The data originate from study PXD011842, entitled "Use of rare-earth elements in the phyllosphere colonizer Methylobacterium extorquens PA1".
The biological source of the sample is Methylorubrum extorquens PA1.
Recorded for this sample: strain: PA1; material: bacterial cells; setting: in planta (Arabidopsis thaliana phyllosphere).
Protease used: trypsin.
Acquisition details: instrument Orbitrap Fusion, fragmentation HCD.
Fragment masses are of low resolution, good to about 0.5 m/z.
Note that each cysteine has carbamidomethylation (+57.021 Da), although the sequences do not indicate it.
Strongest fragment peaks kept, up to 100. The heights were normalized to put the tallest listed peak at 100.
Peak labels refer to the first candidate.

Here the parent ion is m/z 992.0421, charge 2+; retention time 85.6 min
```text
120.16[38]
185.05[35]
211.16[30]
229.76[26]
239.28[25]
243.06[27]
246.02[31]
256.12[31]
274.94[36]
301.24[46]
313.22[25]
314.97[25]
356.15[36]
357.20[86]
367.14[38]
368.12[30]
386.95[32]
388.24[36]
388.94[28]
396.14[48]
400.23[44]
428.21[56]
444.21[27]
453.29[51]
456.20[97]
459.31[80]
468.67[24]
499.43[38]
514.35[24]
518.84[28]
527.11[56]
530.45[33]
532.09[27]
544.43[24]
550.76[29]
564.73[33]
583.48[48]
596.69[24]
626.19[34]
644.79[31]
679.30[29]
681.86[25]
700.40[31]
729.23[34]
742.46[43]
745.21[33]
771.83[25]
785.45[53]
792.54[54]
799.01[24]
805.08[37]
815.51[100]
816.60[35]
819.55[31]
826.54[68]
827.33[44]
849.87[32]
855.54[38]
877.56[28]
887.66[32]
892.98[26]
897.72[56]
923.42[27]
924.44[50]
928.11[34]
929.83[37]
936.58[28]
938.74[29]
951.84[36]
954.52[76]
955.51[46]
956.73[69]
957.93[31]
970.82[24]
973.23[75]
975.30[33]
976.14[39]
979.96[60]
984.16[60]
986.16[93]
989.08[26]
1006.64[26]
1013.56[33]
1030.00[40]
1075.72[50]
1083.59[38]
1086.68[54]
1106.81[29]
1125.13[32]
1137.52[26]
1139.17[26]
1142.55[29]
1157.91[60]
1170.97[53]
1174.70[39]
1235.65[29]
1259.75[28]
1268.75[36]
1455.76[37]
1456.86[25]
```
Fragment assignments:
mz,ion
815.51,y8
459.31,y4
954.52,b10
956.73,y19 2+
826.54,b8
1086.68,y11
955.51,b10 M+1
388.24,y3
816.60,y8 M+1
530.45,y5
256.12,b3
936.58,b10-H2O
Peptide: AALELAEQAGTLGDLAALQK
Match confidence: 98%
Formula: C86H147N23O30 | Theoretical neutral mass: 1982.0684 Da | Matched intensity: 17% | Bonds covered: 9 of 19 | Neutral mass: 1982.070 Da